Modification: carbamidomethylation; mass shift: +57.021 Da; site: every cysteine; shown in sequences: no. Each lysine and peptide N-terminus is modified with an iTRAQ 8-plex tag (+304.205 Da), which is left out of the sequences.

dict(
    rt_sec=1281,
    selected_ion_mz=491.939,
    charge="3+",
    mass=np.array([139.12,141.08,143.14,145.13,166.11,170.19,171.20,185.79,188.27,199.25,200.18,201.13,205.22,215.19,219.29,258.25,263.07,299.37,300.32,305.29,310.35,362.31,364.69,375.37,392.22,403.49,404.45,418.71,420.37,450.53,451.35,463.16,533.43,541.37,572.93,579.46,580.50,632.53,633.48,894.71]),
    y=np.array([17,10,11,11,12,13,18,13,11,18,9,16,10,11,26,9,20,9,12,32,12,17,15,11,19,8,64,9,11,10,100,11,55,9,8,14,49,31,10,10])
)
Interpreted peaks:
451.35,y1 +K
580.50,y2 +E
404.45,b1 +V
533.43,b2 +E
632.53,b3 +V
894.71,b5 +DM(+15.99)
633.48,b3 isotope
Likeliest peptide: VEVDM(+15.99)EK 98%
PTMs: oxidation on M5 | Chemical formula: C49[13C]14H108N14[15N]2O21S | Calculated mass: 1472.8006 Da | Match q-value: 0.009 | Measured neutral mass: 1472.795 Da

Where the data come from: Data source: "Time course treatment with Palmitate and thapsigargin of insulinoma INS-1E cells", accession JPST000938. The biological source of the sample is Rattus rattus. Sample details: material: INS-1E insulinoma cells; strain: INS-1E. Peptides were generated by digestion with trypsin. Instrument and fragmentation method: LTQ Orbitrap Velos, CID. Fragment tolerance: 0.5 m/z.